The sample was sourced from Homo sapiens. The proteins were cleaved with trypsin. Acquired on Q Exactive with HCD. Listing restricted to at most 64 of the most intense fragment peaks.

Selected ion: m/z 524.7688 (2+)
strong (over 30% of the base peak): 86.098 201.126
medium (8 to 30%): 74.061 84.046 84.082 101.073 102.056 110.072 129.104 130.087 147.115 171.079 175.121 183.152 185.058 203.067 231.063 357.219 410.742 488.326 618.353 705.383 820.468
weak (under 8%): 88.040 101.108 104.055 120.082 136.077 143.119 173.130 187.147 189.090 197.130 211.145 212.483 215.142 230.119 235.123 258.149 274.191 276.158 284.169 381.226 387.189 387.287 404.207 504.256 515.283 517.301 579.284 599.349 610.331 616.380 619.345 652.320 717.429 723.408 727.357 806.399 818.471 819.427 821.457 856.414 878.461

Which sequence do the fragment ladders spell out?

The precursor at m/z 524.7688, charge 2+, has a neutral mass of 1047.523 Da.

For the y series, read from the C-terminus and start from water plus a proton (19.018):
y1 147.115: +128.097 = K
y2 276.158: +129.043 = E
y4 517.301: +241.143 = a gap (could be L/I + Q, in either order)
y5 618.353: +101.052 = T
y6 705.383: +87.030 = S
y7 818.471: +113.088 = L/I
Subtract the last y ion from the whole peptide (MH+): 230.06 = a gap consistent with D + D

These singly charged ions give only part of the sequence: [230.06 Da]LST[241.143 Da]EK. Each L may be isoleucine.

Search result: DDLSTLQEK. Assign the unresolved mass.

The gap of 230.06 is DD, calculated 230.054.
The gap of 241.143 is LQ, calculated 241.143.
Its calculated mass is 1047.508 Da, and the precursor gives 1047.523.

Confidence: secure, 99%
Assignments:
y1 +K 147.115
y2 +E 276.158
y4 +LQ 517.301
y5 +T 618.353
y6 +S 705.383
y7 +L 818.471
b2 +DD 231.063
y1-H2O 129.104
y1-NH3 130.087
y2-H2O 258.149
y3-NH3 387.189
a1 88.040
a2 203.067
imm. T 74.061
imm. E-H2O 84.046
imm. K-NH3 84.082
imm. L/I 86.098
imm. Q 101.073
imm. K 101.108
imm. E 102.056